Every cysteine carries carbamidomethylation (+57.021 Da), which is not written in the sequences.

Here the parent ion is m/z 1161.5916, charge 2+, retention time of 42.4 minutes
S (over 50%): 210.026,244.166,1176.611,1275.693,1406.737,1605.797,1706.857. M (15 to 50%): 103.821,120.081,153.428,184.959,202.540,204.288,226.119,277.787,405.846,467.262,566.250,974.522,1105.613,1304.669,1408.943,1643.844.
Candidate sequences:
1) VAMQDATAQMAVLQFMTAGLPK (0.60)
Measured neutral mass: 2321.169 Da
Matched peaks: y2 244.166, y13 1406.737, b15 1605.797, y12 1275.693, y10 1105.613, y9-H2O 974.522, F immonium 120.081

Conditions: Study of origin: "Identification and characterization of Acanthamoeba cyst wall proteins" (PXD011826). organism=Acanthamoeba castellanii str. Neff. Proteomic identification of cyst wall proteins of Acanthamoeba castellanii from purified mature cyst walls. Biological replicates were digested in solution or in gel with trypsin or chymotrypsin and analysed by LC-MS/MS to identify lectin families. The sample: strain: Neff; material: purified mature cyst walls. The digestion used trypsin.